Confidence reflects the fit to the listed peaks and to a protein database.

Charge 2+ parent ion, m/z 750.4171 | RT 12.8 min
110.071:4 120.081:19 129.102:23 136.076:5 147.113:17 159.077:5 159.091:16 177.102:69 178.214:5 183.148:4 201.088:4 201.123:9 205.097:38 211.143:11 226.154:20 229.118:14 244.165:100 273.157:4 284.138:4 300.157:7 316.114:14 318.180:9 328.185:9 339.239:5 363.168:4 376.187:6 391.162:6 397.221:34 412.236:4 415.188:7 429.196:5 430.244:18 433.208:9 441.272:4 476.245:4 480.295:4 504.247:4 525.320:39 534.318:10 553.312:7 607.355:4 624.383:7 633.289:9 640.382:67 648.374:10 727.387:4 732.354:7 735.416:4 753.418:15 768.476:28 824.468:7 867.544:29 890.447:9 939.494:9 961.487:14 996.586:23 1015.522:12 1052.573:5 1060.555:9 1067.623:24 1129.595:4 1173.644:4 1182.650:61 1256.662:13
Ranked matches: {"GFLDAEVKPLWPK": "confident"}
Formula: C73H110N16O18
Theoretical neutral mass: 1498.8184 Da
Precursor error: +0.8 ppm
Bonds covered: 10 of 12
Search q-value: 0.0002
Residues the ladder does not order: G1-F2, P9-L10
Assigned peaks: 244.17 y2, 177.10 a2, 640.38 y5, 1182.65 y10, 525.32 y4-H2O, 205.10 b2, 397.22 int PLW, 867.54 y7, 768.48 y6, 1067.62 y9, 129.10 y1-H2O, 996.59 y8, 226.15 y2-H2O, 120.08 imm F, 430.24 y3, 147.11 y1, 159.09 imm W, 229.12 int LD, 316.11 int DAE, 1256.66 b11, 211.14 int PL, 648.37 y11++, 534.32 y9++, 318.18 b3, 433.21 b4, 939.49 b9-H2O, 633.29 b6, 201.12 int LD-CO, 732.35 b7, 300.16 int LDA, 376.19 int FLD, 429.20 int LDAE, 1052.57 b10-H2O, 339.24 int KPL, 412.24 y3-H2O, 504.25 b5, 284.14 int WP, 201.09 int AE, 183.15 int PL-CO

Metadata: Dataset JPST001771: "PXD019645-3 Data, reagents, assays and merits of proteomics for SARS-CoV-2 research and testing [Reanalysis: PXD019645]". Conditions of this sample: material: cells. Digestion protease: trypsin. Which instrument? Orbitrap Fusion Lumos.